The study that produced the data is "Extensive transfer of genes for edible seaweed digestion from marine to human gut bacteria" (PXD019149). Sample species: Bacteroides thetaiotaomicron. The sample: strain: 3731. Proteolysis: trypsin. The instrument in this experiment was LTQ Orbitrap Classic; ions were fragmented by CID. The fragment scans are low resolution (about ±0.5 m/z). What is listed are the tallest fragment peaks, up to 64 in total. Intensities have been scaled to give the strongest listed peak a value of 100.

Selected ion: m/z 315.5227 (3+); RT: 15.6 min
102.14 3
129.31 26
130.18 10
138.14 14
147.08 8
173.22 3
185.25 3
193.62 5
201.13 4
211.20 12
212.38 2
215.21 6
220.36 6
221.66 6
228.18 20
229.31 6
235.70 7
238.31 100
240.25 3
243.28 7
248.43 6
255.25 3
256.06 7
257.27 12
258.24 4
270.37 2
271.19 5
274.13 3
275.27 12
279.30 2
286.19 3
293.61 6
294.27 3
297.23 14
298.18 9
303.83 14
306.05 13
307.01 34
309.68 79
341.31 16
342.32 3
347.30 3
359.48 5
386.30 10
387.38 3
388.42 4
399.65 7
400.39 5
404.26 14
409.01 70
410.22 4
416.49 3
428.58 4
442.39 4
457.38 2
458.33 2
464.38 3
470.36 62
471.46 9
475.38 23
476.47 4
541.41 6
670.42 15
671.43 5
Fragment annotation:
  238.31 y4 2+
  309.68 parent-H2O 3+
  470.36 b4
  475.38 y4
  228.18 b2
  341.31 b3
  670.42 b6
  138.14 y2 2+
  404.26 y3
  211.20 b2-NH3
  275.27 y2
  257.27 y2-H2O
  386.30 y3-H2O
  471.46 b4 iso1
  147.08 y1
  235.70 b4 2+
  541.41 b5
  271.19 b5 2+
  671.43 b6 iso1
  476.47 y4 iso1
Suggested sequence: ARLEAEKK
Certainty: 99%
Modified residues: none
Formula: C40H73N13O13
Monoisotopic mass: 943.5451 Da
Error: +1.3 ppm
Matched intensity: 56%
Bonds covered: 6 of 7
Stretches of unproven order: A1-R2